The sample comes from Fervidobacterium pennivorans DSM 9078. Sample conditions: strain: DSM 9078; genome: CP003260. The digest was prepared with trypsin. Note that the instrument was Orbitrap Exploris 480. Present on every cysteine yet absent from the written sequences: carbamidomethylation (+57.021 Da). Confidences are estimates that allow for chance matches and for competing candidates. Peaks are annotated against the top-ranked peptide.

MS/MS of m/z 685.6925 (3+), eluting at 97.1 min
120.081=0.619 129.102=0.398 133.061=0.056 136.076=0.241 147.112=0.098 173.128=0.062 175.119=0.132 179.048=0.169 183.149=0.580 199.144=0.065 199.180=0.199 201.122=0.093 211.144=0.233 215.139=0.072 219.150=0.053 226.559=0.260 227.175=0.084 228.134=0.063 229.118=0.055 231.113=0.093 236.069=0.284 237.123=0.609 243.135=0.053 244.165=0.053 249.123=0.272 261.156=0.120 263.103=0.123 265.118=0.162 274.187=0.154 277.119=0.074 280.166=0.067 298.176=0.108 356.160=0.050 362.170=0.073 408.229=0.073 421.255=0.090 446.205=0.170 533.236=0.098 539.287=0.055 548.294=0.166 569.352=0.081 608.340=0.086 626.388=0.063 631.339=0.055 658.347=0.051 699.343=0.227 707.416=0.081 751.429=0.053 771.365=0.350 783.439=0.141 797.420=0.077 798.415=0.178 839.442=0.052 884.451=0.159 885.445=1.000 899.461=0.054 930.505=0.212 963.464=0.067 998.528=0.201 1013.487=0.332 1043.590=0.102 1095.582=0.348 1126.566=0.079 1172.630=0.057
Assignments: 147.112 = y(1); 261.156 = y(2); 408.229 = y(3); 608.340 = y(5); 707.416 = y(6); 839.442 = y(14)^2+; 265.118 = b(2); 129.102 = y(1)-H2O; 237.123 = a(2); 120.081 = immonium F; 136.076 = immonium Y
Potential peptides:
1. TYLDEEKLNELVSIFNK (90%)
Formula: C93H147N21O31
Precursor error: -0.7 ppm
Intensity explained: 24%
Protein's organism: Fervidobacterium pennivorans
Neutral mass: 2054.056 Da
Order taken from the database: T1-Y2, D4-L11, S13-I14
Further peaks fit a co-eluting peptide: NLREEEIEIFVDFFKK/3 at m/z 686.03, with 228.134 = b(2); 771.365 = b(6); 783.439 = y(6); 884.451 = b(7); 930.505 = y(7); 1013.487 = b(8); 1043.590 = y(8); 1172.630 = y(9)